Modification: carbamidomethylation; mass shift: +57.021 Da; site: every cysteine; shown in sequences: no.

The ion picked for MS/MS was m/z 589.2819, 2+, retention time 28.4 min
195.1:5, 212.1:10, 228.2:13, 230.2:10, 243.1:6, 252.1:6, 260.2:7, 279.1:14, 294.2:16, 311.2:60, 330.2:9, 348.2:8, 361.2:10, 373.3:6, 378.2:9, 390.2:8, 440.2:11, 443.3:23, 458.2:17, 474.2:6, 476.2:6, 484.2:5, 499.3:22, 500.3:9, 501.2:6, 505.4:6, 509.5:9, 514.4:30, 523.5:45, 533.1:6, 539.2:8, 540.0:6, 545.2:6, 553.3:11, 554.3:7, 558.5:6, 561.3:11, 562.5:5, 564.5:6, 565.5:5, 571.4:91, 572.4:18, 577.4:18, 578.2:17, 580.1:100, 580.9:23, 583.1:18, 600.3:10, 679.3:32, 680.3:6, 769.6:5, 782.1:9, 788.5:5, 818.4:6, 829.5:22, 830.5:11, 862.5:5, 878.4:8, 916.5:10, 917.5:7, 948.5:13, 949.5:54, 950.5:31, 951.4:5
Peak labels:
230.2  y2 +PN
390.2  y3 +C
679.3  y6 +TST
878.4  y8 +AQ
499.3  b5
600.3  b6 +T
788.5  b8 +ST
948.5  b9 +C
212.1  y2-H2O
373.3  y3-NH3
474.2  y4-NH3
561.3  y5-NH3
580.1  parent-H2O(2+)
500.3  b5 M+1
562.5  y5-NH3 M+1
680.3  y6 M+1
Best candidate: SLVAQTSTCPN - 99%
Modified residues: only the fixed ones
Chemical formula: C47H80N14O19S
Theoretical neutral mass: 1176.5445 Da
Precursor error: +4.0 ppm
Share of listed intensity explained: 26%
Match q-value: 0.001
Source protein: Alpha-2-antiplasmin (SERPINF2, P08697)
Protein positions: 95-105
Taxon: Homo sapiens
Precursor neutral mass: 1176.549 Da
Order not fixed by the main ion series: S1-V3, A4-Q5, S7-T8, P10-N11

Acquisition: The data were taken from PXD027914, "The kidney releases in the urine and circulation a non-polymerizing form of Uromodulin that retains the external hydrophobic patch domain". In terms of species, the sample is from Homo sapiens. Experimental condition: method: Orbitrap Fusion Lumos, chymotrypsin digest, CID. The digestion used chymotrypsin. Fragmented using CID. Fragment masses are of low resolution, good to about 0.5 m/z.